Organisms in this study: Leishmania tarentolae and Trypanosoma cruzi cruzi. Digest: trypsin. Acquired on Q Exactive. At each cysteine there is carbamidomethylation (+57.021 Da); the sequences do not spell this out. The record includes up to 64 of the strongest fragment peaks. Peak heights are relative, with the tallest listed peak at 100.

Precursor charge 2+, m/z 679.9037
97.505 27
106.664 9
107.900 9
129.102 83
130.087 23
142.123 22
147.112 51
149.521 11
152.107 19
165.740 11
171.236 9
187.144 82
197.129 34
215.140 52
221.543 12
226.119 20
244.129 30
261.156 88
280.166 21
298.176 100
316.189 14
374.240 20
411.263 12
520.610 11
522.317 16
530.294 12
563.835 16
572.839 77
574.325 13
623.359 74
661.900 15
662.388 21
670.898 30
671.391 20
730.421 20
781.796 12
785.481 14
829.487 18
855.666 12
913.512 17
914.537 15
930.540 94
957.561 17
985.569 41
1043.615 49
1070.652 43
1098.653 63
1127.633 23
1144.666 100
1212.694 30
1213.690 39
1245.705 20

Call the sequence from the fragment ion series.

The precursor has m/z 679.9037 and charge 2+, which gives a neutral mass of 1357.793 Da.

The y ions, taken from the C-terminus, build up from water plus a proton (19.018):
y1 147.112: +128.094 = K
y2 261.156: +114.044 = N
y3 374.240: +113.084 = L/I
y5 574.325: +200.085 = a gap that fits A + E (order open)
y6 730.421: +156.096 = R
y7 829.487: +99.066 = V
y8 930.540: +101.053 = T
y9 1043.615: +113.075 = L/I
y10 1144.666: +101.051 = T
y11 1245.705: +101.039 = T
MH+ - last y ion: 113.10 = L/I

From the N-terminus, the b series, with one proton (1.007) as its origin:
b2 215.140: +214.133 = a gap that fits L/I + T (order open)
b3 316.189: +101.049 = T
b ion 785.481: +469.292 = a stretch of undetermined residues
b ion 914.537: +129.056 = E
b ion 985.569: +71.032 = A
b ion 1098.653: +113.084 = L/I
b ion 1212.694: +114.041 = N
Beyond the last b ion, up to the whole peptide (MH+, less water): 128.10 = K

Matched to LTTLTVREALNK, 1357.793 Da calc. The steps do not tell L from I, so the letters chosen there are not shown by the ladders.

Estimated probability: 0.99
Annotated peaks:
- y1-H2O+, 129.10
- y1-NH3+, 130.09
- y1+, 147.11
- a2+, 187.14
- b2-H2O+, 197.13
- b2+, 215.14
- y2-NH3+, 244.13
- y2+, 261.16
- b3-H2O+, 298.18
- b3+, 316.19
- y3+, 374.24
- b4-H2O+, 411.26
- y9++, 522.32
- y10-H2O++, 563.84
- y10++, 572.84
- y5+, 574.33
- y11++, 623.36
- p-H2O++, 670.90
- p-NH3++, 671.39
- y6+, 730.42
- b7+, 785.48
- y7+, 829.49
- y8-NH3+, 913.51
- b8+, 914.54
- y8+, 930.54
- b9+, 985.57
- y9+, 1043.62
- a10+, 1070.65
- b10+, 1098.65
- y10-NH3+, 1127.63
- y10+, 1144.67
- b11+, 1212.69
- b11+ isotope, 1213.69
- y11+, 1245.71